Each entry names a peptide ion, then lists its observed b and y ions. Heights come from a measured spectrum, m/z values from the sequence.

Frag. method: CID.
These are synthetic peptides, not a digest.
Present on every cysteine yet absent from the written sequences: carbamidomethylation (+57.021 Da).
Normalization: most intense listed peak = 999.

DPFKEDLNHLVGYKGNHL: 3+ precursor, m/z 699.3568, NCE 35
(360.155 105) [b3]
(440.225 105) [y4]
(444.240 105) [y8++]
(488.250 53) [b4]
(500.782 105) [y9++]
(548.757 421) [b9++]
(568.320 421) [y5]
(569.312 210) [y10++]
(605.299 473) [b10++]
(617.293 578) [b5]
(626.333 158) [y11++]
(654.833 999) [b11++]
(682.875 578) [y12++]
(683.344 368) [b12++]
(731.383 158) [y6]
(732.320 158) [b6]
(740.389 210) [y13++]
(788.405 631) [y7]
(804.910 631) [y14++]
(828.923 105) [b14++]
(845.404 105) [b7]
(857.433 105) [b15++]
(868.958 789) [y15++]
(887.473 947) [y8]
(914.455 105) [b16++]
(942.492 263) [y16++]
(959.447 105) [b8]
(982.984 105) [b17++]
(1000.557 158) [y9]
(1096.506 53) [b9]

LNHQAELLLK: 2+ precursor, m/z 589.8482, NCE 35
(228.134 20) [b2]
(260.197 50) [y2]
(347.169 80) [b6++]
(365.193 70) [b3]
(373.281 30) [y3]
(460.253 20) [b8++]
(476.285 999) [y8++]
(486.365 80) [y4]
(493.252 60) [b4]
(516.795 50) [b9++]
(533.306 170) [y9++]
(564.289 70) [b5]
(615.408 30) [y5]
(686.445 170) [y6]
(693.331 50) [b6]
(806.416 50) [b7]
(814.503 200) [y7]
(919.500 80) [b8]
(951.562 110) [y8]
(1032.584 70) [b9]

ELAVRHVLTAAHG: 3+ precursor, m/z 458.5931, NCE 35
(213.098 285) [y2]
(243.134 143) [b2]
(334.690 285) [y7++]
(353.703 143) [b6++]
(355.172 71) [y4]
(403.238 571) [b7++]
(413.239 143) [b4]
(481.270 285) [y9++]
(530.804 214) [y10++]
(545.822 143) [b10++]
(566.323 999) [y11++]
(569.341 856) [b5]
(581.341 214) [b11++]
(668.373 285) [y7]
(706.399 143) [b6]

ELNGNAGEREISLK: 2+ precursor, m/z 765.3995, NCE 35
(243.134 20) [b2]
(260.197 70) [y2]
(347.229 220) [y3]
(357.177 40) [b3]
(414.198 30) [b4]
(460.313 200) [y4]
(466.264 20) [y8++]
(471.225 20) [b9++]
(501.783 20) [y9++]
(528.241 30) [b5]
(535.747 40) [b10++]
(558.804 70) [y10++]
(587.315 250) [y11++]
(589.356 70) [y5]
(592.289 40) [b11++]
(599.278 60) [b6]
(635.805 130) [b12++]
(644.336 999) [y12++]
(656.300 50) [b7]
(692.347 110) [b13++]
(700.878 140) [y13++]
(745.457 240) [y6]
(785.342 50) [b8]
(874.499 100) [y7]
(931.521 410) [y8]
(941.444 110) [b9]
(1002.558 280) [y9]
(1070.486 430) [b10]
(1116.601 130) [y10]
(1173.622 290) [y11]
(1183.570 539) [b11]
(1270.602 290) [b12]
(1287.665 100) [y12]
(1383.686 519) [b13]
(1400.749 20) [y13]

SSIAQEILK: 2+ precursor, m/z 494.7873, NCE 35
(147.113 60) [y1]
(175.071 90) [b2]
(260.197 120) [y2]
(288.155 120) [b3]
(359.193 140) [b4]
(373.281 50) [y3]
(407.755 669) [y7++]
(451.271 40) [y8++]
(487.251 50) [b5]
(502.324 130) [y4]
(616.294 40) [b6]
(630.382 390) [y5]
(701.419 999) [y6]
(729.378 70) [b7]
(814.503 380) [y7]
(842.462 130) [b8]